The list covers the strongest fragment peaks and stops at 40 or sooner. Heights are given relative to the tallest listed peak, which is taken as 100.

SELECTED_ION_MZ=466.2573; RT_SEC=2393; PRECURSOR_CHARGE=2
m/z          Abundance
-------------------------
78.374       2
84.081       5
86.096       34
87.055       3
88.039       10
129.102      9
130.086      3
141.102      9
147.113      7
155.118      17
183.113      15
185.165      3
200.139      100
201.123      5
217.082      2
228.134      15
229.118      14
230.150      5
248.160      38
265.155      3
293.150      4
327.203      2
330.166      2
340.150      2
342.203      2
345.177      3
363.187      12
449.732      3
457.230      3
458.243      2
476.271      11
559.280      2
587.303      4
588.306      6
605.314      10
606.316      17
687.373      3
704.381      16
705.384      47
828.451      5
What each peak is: 147.113 = y1, 248.160 = y2, 363.187 = y3, 476.271 = y4, 605.314 = y5, 704.381 = y6, 228.134 = b2, 327.203 = b3, 129.102 = y1-H2O, 130.086 = y1-NH3, 230.150 = y2-H2O, 345.177 = y3-H2O, 587.303 = y5-H2O, 87.055 = a1, 200.139 = a2, 201.123 = int VE-CO, 217.082 = int DT, 229.118 = int VE, 330.166 = int LDT, 342.203 = int IVE, 457.230 = int VELD, 84.081 = imm(K-NH3), 86.096 = imm(L/I), 88.039 = imm(D)
Interpretation: NIVELDTK (99%)
Elemental formula: C40H70N10O15 | Mass error: -2.3 ppm | Matched intensity: 69% | Bond coverage: 6 of 7 | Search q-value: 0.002 | Cleavage: one end was not made by the enzyme | Residues whose order the peaks leave open: N1-I2

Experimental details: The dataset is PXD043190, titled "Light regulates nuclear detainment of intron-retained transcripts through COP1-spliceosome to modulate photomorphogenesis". The sample was taken from Arabidopsis thaliana. The study asks how light and the E3 ligase COP1 control intron retention and nuclear detainment of intron-retained transcripts through the spliceosome during Arabidopsis seedling photomorphogenesis. For this proteomics part, tagged dominant cop1-6 suppressor proteins (DCS1–DCS6) were immunoprecipitated from overexpression lines, and co-purified proteins were identified to define the DCS interactomes and their links to the spliceosome. Immunoprecipitation of tagged DCS proteins, on-bead Lys-C/trypsin digestion, StageTip cleanup; Easy-nLC 1200 with a 35 cm C18 column, 75 min gradient; Orbitrap Eclipse DDA with HCD fragmentation and ion-trap MS2. Sample conditions: genotype: DCS2 overexpression (YFP tag); treatment: immunoprecipitation bait DCS2 (YFP tag). The digest was prepared with trypsin. MS2 fragmentation method: HCD.